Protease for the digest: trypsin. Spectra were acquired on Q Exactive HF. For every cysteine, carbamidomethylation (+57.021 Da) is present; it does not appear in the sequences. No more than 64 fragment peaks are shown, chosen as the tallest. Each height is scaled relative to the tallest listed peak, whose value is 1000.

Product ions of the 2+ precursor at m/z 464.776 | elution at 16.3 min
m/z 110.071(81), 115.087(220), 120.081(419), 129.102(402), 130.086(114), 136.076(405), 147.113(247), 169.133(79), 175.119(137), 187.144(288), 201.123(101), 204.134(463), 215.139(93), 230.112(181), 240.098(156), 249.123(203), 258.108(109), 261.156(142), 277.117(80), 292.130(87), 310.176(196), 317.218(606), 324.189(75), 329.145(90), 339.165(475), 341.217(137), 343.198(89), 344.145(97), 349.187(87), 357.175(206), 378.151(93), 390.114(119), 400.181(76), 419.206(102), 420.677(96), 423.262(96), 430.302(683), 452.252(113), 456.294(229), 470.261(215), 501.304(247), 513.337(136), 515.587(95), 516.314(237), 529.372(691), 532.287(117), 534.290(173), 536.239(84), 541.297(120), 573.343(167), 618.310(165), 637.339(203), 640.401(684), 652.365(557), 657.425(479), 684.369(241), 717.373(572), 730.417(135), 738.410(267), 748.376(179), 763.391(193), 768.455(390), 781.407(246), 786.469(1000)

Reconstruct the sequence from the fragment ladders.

Given a precursor m/z of 464.776 and a charge of 2+, the neutral mass equals 927.537 Da.

Reading the y ions from the C-terminus, with water plus a proton (19.018) as the start:
y1 147.113: +128.095 = K
y2 204.134: +57.021 = G
y3 317.218: +113.084 = L/I
y4 430.302: +113.084 = L/I
y5 529.372: +99.070 = V
y6 657.425: +128.053 = Q
y7 786.469: +129.044 = E
From the final y ion to the whole peptide (MH+): 142.08 = tentatively A + A

The steps fix <142.08>EQVLLGK, where a mass stands for residues that they leave open. L is written for L/I.

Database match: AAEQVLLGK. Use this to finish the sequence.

AA weighs 142.074, for the gap of 142.08.
Peptide mass: 927.539 Da (calculated).

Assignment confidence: 99%
Peak identities: a(2) at 115.09; y(1)-H2O at 129.10; y(1)-NH3 at 130.09; y(1) at 147.11; y(2) at 204.13; y(3) at 317.22; AEQ internal at 329.15; EQV-H2O internal at 339.17; QVL internal at 341.22; EQV internal at 357.18; b(4) at 400.18; y(4) at 430.30; EQVL internal at 470.26; y(5) at 529.37; y(6)-NH3 at 640.40; y(6) at 657.43; y(7)-H2O at 768.46; y(7) at 786.47